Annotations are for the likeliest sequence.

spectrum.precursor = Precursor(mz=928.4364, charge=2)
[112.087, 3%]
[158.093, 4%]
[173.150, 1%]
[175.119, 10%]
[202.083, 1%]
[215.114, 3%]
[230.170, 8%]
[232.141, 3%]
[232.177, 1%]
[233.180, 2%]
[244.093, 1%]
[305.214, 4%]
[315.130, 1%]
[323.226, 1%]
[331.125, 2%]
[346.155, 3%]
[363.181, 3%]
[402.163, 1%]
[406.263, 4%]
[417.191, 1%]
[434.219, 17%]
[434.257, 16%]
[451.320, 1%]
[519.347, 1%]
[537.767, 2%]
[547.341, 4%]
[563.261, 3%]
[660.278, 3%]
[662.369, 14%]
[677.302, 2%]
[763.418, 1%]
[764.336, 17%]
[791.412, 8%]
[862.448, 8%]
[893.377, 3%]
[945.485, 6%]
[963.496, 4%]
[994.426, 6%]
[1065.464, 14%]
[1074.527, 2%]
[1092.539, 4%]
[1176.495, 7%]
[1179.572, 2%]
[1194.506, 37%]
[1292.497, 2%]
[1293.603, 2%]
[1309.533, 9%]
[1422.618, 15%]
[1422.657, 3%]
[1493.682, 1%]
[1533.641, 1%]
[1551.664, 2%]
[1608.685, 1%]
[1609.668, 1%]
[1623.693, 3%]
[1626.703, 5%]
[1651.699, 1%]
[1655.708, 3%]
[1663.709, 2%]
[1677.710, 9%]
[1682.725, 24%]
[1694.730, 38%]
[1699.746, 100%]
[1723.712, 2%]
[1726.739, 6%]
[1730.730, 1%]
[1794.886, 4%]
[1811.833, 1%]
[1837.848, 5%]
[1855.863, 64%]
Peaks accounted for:
y1 +R	175.12
y2 +G	232.14
y3 +M	363.18
y4 +A	434.22
y5 +E	563.26
y6 +N	677.30
y7 +S	764.34
y8 +E	893.38
y9 +T	994.43
y10 +A	1065.46
y11 +E	1194.51
y12 +D	1309.53
y13 +L	1422.62
b1 +(tmtpro)-E	434.26
b2 +L	547.34
b3 +D	662.37
b4 +E	791.41
b5 +A	862.45
b6 +T	963.50
b7 +E	1092.54
b8 +S	1179.57
b9 +N	1293.60
b10 +E	1422.66
b11 +A	1493.68
y1-NH3	158.09
y2-NH3	215.11
y3-NH3	346.16
y4-NH3	417.19
y6-NH3	660.28
y11-H2O	1176.50
y12-NH3	1292.50
b6-H2O	945.49
b7-H2O	1074.53
a1	406.26
a2	519.35
a4	763.42
parent	1855.86
SN internal	202.08
NE internal	244.09
NEA internal	315.13
ESN internal	331.13
SNEA internal	402.16
imm. R-NH3	112.09
intact tag	305.21
Match: (tmtpro)-ELDEATESNEAMGR
Estimated confidence: 0.99
Mods: a TMTpro tag on the N-terminus
Theoretical neutral mass: 1854.8590 Da
Error: -0.4 ppm
Protein: Myosin-11 (MYH11, P35749)
Position in protein: 1906-1919
Species: Homo sapiens

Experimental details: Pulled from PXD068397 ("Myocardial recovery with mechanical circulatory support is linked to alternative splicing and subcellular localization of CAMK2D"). The biological source of the sample is Homo sapiens. Digestion protease: trypsin. Source instrument: Q Exactive HF-X. The peak lists were processed by MaxQuant, which moves fragments of known charge to their 1+ m/z.